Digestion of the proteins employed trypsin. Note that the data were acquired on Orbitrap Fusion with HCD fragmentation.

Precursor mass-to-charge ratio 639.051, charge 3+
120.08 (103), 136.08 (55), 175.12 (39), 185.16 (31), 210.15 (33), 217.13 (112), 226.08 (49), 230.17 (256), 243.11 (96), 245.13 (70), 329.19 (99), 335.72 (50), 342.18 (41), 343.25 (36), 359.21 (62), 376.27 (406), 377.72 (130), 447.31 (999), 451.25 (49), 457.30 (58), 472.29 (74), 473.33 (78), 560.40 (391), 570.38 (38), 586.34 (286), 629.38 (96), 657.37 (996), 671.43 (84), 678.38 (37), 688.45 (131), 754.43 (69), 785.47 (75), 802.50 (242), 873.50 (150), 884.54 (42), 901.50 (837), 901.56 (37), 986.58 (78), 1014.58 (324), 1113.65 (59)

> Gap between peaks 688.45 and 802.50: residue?
The residue matching the gap of 114.05 is asparagine (N), residue mass 114.04.

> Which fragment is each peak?
y1 = 376.27, y2 = 447.31, y3 = 560.40, y4 = 688.45, y5 = 802.50, y6 = 901.56, b1 = 359.21, b2 = 472.29, b3 = 586.34, b4 = 657.37, b5 = 754.43, b6 = 901.50, b7 = 1014.58, b8 = 1113.65, y4-NH3 = 671.43, y5-NH3 = 785.47, y6-NH3 = 884.54, a4 = 629.38, a6 = 873.50, a7 = 986.58, int PF-CO = 217.13, int NQ = 243.11, int PF = 245.13, int VNQ = 342.18, immonium F = 120.08, cleaved tag = 230.17

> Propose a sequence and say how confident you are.
[TMT6plex]-ELNAPFLVNQIAK[TMT6plex]
P(correct): 99%

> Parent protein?
Zormin, isoform J (zormin, M9PBJ1), residues 2697 to 2709; the same sequence is also encoded elsewhere (other genes: 1).

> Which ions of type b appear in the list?
b1, b2, b3, b4, b5, b6, b7 and b8.

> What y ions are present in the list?
y1, y2, y3, y4, y5 and y6.

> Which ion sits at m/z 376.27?
m/z 376.27 corresponds to y1, i.e. the last residue (K), charge 1+.